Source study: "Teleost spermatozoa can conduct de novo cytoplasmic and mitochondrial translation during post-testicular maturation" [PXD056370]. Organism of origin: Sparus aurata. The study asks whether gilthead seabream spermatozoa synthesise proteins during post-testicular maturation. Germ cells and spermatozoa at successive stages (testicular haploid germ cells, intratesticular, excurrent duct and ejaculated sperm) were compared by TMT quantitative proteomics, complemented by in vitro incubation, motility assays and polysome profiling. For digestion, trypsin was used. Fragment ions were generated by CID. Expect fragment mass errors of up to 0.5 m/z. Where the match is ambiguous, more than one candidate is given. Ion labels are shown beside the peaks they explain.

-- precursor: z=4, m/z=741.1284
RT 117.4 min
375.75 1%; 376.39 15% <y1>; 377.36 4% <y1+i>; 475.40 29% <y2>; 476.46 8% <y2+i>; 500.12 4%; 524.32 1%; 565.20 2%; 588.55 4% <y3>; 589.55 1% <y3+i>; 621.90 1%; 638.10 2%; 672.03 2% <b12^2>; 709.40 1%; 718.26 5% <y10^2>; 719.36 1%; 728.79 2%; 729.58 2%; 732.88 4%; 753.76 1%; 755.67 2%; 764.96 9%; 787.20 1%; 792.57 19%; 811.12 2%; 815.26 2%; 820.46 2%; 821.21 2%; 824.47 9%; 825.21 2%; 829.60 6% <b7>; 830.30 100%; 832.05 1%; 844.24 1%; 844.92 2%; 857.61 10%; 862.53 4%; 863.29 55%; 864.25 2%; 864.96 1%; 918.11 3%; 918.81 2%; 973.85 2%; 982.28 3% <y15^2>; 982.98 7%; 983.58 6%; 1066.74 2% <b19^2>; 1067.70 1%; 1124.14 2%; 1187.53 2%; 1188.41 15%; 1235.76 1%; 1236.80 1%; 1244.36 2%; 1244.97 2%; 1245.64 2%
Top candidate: AYHEQLSVAEITNAC[Carbamidomethyl]FEPANQLVK[TMT6plex] - 0.99
Calculated mass: 2960.4905 Da | Stretches of unproven order: A1-S7, V8-A9, E10-T12, N13-A14, C15-A19, N20-Q21